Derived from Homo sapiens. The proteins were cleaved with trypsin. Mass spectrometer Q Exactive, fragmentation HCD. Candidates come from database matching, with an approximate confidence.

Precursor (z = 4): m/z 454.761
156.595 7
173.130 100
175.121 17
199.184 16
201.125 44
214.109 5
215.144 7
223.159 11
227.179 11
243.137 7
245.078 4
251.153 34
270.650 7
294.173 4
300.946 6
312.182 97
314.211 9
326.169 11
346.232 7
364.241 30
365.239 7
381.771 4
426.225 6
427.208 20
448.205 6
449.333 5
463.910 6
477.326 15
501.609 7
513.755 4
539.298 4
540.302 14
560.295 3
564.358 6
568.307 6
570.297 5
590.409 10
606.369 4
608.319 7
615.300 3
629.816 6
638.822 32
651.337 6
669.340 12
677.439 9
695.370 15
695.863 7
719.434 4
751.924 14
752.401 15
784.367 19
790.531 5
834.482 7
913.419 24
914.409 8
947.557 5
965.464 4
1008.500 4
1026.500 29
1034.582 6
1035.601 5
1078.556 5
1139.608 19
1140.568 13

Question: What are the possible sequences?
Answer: ISLLLHLLEDELDHR
Confidence in the match: 99%

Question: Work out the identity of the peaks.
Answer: [(175.12, "y1"), (312.18, "y2"), (156.60, "y2++"), (427.21, "y3"), (214.11, "y3++"), (540.30, "y4"), (270.65, "y4++"), (669.34, "y5"), (784.37, "y6"), (913.42, "y7"), (1026.50, "y8"), (513.76, "y8++"), (570.30, "y9++"), (638.82, "y10++"), (426.23, "y10+++"), (695.37, "y11++"), (463.91, "y11+++"), (751.92, "y12++"), (501.61, "y12+++"), (539.30, "y13+++"), (568.31, "y14+++"), (201.13, "b2"), (314.21, "b3"), (677.44, "b6"), (790.53, "b7"), (294.17, "y2-H2O"), (651.34, "y5-H2O"), (326.17, "y5-H2O++"), (448.21, "y7-H2O++"), (1008.50, "y8-H2O"), (629.82, "y10-H2O++"), (173.13, "a2"), (199.18, "int(LL-CO)"), (215.14, "int(LE-CO)"), (223.16, "int(LH-CO)"), (227.18, "int(LL)"), (243.14, "int(LE)"), (245.08, "int(ED)"), (251.15, "int(LH)"), (364.24, "int(LLH)"), (477.33, "int(LLLH)")]

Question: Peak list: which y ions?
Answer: y1, y2, y3, y4, y5, y6, y7, y8, y9, y10, y11, y12, y13 and y14.

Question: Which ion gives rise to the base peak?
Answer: Ion a2 is the peak at m/z 173.130: the first 2 residues (IS), charge 1+, minus CO.

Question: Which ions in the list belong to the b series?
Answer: b2, b3, b6 and b7.